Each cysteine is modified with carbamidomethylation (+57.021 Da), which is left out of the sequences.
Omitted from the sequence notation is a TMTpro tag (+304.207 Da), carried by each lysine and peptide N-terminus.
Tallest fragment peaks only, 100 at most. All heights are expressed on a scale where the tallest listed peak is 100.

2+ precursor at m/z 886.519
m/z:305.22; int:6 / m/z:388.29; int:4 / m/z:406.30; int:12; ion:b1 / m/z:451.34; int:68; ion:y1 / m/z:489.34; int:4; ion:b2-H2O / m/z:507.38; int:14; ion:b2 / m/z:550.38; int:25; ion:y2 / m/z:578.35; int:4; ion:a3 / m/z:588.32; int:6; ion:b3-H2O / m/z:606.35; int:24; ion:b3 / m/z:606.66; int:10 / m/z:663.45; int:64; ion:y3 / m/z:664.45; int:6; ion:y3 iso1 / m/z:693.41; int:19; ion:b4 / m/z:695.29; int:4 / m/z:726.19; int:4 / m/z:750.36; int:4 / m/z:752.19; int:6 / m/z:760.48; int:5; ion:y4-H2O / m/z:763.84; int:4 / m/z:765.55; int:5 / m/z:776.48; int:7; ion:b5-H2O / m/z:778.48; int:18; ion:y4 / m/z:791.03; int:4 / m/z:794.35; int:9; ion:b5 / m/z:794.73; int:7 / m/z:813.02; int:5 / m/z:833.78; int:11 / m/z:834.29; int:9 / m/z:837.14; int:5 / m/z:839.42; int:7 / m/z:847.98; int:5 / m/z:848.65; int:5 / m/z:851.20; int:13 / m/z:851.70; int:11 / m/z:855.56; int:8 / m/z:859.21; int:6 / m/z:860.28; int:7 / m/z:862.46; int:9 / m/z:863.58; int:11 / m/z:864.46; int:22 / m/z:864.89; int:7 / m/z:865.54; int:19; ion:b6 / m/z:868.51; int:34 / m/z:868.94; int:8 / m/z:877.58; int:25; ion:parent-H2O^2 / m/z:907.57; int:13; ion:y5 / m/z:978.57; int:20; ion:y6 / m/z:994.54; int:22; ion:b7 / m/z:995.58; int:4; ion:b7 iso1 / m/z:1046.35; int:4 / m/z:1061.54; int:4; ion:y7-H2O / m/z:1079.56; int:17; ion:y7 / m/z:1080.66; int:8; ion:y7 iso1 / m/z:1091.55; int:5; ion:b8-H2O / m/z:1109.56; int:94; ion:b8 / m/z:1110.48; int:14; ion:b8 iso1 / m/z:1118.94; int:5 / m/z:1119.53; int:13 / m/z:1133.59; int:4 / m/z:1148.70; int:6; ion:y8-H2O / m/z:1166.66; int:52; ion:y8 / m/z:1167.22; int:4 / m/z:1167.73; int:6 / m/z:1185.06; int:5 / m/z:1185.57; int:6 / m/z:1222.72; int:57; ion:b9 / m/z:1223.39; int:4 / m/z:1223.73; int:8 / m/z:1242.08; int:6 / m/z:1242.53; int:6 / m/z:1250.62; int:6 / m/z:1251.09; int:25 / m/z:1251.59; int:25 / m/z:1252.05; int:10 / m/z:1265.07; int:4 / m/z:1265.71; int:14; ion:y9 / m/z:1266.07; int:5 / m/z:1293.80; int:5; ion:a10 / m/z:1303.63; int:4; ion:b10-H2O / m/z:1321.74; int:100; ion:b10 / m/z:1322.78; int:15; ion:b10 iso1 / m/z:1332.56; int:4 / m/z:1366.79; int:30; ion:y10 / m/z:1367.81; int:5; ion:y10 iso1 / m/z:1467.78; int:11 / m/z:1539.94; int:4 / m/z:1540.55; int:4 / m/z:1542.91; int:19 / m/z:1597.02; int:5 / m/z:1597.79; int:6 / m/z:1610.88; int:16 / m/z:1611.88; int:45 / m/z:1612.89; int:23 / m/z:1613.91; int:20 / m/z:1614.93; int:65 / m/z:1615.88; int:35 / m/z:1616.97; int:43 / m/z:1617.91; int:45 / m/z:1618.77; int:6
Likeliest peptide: TTVSTAEDLVK
Reliability: 99%
Not ruled out: -
Modifications: only the fixed ones
Calculated mass: 1771.0224 Da
Cleavages seen: 10 of 10
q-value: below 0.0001
Protein match: serine-type D-Ala-D-Ala carboxypeptidase (KY5_3489c, A0A291QAI1)
Location: 777-787
Observed mass: 1771.023 Da
Order taken from the database: none

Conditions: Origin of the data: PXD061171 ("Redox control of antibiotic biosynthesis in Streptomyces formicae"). Sample from Streptomyces formicae. Sample details: material: whole-cell biomass; medium: SFM agar; time: 5 days growth. The proteins were cleaved with trypsin. Which instrument and fragmentation? Orbitrap Eclipse and CID. Fragment tolerance: 0.5 m/z.